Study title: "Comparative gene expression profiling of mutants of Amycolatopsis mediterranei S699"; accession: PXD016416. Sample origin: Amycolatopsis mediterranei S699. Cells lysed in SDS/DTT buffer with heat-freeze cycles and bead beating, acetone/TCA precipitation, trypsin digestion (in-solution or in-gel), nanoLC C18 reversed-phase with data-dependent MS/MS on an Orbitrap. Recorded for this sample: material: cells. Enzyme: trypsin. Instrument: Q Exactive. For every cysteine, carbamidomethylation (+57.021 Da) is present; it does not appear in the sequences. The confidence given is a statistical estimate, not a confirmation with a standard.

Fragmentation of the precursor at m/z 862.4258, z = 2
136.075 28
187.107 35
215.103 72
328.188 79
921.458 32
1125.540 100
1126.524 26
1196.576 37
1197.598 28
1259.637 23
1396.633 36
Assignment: DVIAEAGFGEYFIHR, probability 90%
Modifications: none; Precursor error: +0.3 ppm; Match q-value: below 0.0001; Protein: X-Pro dipeptidase (RAM_24805, A0A9R0UA34); Species: Amycolatopsis mediterranei; Neutral mass: 1722.837 Da; Residues the ladder does not order: D1-V2, A4-E5, G7-F8, G9-R15
Ions assigned: 136.08 -> immonium Y | 187.11 -> a2 | 215.10 -> b2 | 328.19 -> b3 | 921.46 -> y7 | 1125.54 -> y9 | 1196.58 -> y10